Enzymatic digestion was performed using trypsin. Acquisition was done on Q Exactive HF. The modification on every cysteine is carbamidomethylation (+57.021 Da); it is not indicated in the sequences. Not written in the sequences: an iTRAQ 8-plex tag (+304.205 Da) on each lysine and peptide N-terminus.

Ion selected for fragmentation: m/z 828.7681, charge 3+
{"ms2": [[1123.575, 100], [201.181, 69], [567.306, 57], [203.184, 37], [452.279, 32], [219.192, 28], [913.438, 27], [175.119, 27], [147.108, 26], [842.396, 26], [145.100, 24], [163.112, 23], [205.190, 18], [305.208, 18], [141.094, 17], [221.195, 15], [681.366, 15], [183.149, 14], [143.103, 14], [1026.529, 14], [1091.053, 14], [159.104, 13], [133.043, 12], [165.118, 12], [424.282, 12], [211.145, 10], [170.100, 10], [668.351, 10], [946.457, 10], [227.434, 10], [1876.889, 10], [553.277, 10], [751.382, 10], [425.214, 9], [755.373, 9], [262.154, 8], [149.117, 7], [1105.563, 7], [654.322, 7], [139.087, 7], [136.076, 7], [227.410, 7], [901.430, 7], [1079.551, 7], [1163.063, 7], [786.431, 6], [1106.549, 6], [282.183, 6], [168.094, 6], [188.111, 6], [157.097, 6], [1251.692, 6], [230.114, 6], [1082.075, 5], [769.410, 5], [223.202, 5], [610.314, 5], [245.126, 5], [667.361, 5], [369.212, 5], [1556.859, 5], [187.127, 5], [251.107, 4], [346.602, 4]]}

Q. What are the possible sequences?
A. FDTTCKPLASTTQYSR (prob. 99%)

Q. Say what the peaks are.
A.
C(cam) immonium: 133.043
Y immonium: 136.076
y(1): 175.119
PL-CO internal: 183.149
PL internal: 211.145
TQ internal: 230.114
y(2)-NH3: 245.126
y(2): 262.154
PLA internal: 282.183
PLAS internal: 369.212
a(1): 424.282
y(3): 425.214
b(1): 452.279
y(4): 553.277
b(2): 567.306
y(5): 654.322
b(3): 668.351
b(6) 2+: 681.366
b(4)-H2O: 751.382
y(6): 755.373
b(4): 769.410
b(8) 2+: 786.431
y(7): 842.396
y(8): 913.438
y(9): 1026.529
y(10)-H2O: 1105.563
y(10)-NH3: 1106.549
y(10): 1123.575

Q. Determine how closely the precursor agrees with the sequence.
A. The expected m/z is 828.7719, making the error -4.6 ppm.

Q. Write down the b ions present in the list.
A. b1, b2, b3, b4, b6 and b8.

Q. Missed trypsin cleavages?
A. The peptide contains none.